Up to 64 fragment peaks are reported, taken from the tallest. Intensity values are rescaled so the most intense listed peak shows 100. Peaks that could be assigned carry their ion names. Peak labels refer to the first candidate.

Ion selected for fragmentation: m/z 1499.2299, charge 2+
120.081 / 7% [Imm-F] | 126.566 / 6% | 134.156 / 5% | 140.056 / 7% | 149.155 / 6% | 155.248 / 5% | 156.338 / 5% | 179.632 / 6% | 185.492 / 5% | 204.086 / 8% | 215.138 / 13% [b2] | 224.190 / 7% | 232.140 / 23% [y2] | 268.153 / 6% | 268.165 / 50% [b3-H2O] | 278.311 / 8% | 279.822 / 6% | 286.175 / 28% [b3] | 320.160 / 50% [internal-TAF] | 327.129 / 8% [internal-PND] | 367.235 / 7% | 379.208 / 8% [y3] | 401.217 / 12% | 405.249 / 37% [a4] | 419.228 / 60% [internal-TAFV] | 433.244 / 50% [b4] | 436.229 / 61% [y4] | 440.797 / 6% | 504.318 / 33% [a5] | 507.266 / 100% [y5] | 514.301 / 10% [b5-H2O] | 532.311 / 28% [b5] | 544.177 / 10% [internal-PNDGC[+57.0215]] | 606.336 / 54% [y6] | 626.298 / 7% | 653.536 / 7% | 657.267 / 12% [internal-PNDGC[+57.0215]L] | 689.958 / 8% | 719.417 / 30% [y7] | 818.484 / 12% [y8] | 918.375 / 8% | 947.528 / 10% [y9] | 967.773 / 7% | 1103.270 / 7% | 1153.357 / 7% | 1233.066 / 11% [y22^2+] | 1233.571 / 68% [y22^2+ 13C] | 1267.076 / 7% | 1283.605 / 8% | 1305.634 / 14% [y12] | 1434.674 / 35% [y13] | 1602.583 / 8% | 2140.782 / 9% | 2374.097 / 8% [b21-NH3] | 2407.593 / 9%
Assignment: ITAFVPNDGC[+57.0215]LNFIEENDEVLVAGFGR with an M+1 precursor
Est. probability: 90%
Lower-ranked matches: none
Modified residues: carbamidomethylation on C10; Theoretical neutral mass: 2995.4386 Da; Bond coverage: 14 of 26; Neutral mass: 2996.445 Da (M+1 peak)

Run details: Sample: Homo sapiens. Conditions of this sample: method: strong cation exchange fractionation; extract: strong cation exchange peptide fraction; fraction: SCX fraction 5. Protease for the digest: trypsin. Method used for fragmentation: HCD.